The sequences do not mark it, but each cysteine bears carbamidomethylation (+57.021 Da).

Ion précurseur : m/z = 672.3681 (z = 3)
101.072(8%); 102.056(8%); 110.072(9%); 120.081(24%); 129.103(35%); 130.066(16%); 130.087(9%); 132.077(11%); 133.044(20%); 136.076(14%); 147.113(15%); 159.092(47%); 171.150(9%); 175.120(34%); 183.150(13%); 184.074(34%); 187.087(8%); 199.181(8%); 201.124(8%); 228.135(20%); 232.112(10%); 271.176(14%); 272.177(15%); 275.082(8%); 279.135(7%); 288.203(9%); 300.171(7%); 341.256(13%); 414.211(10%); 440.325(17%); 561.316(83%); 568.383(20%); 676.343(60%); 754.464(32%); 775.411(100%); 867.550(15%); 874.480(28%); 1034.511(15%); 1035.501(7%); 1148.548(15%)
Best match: KLVVQWINCVVDSWIR (prob. 0.99)
Formula: C93H147N25O23S
Monoisotopic mass: 2014.0822 Da
Share of listed intensity explained: 70%
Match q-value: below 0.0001
Source protein: Non-repetitive nucleoporin (NCU04463, Q7RYE4)
Residues: 1347-1362
Taxon: Neurospora crassa
Neutral mass: 2014.082 Da
Order not shown by the fragments: K1-V3, S13-W14
Ion assignments:
101.072	imm(Q)
133.044	imm(C(cam))
159.092	imm(W)
175.120	y1
228.135	int VQ
271.176	y2-NH3
272.177	int WI-CO
275.082	int NC
288.203	y2
300.171	int WI
341.256	b3
440.325	b4
561.316	y4
568.383	b5
676.343	y5
754.464	b6
775.411	y6
867.550	b7
874.480	y7
1034.511	y8
1148.548	y9

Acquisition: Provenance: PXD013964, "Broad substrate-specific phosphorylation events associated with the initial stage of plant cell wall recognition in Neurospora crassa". The material is from Neurospora crassa. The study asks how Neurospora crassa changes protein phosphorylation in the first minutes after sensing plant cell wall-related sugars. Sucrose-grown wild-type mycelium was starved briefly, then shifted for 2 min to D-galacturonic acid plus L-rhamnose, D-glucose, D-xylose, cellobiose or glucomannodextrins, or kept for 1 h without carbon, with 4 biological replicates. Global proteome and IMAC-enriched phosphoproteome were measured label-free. The protein sample was treated with trypsin for digestion. The peptides were measured on Q Exactive.